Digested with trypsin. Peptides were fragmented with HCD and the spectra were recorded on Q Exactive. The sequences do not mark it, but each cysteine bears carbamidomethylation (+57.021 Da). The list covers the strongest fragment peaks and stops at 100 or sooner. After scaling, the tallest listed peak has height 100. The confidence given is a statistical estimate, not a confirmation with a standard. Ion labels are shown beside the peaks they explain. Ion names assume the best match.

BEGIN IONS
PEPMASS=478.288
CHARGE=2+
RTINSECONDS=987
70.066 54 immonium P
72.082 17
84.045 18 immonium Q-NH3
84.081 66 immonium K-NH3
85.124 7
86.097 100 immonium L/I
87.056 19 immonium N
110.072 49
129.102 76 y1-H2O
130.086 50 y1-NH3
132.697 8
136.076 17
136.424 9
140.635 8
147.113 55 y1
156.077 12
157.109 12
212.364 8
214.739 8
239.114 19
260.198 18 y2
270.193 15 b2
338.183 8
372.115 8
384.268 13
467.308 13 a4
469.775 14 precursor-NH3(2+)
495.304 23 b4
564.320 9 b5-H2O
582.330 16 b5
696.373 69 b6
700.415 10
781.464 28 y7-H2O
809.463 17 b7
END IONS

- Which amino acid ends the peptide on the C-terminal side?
  K, that is, lysine.

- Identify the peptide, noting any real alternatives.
  * RLPQSNLK | very strong, 99%

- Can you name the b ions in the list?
  b2, b4, b5, b6 and b7.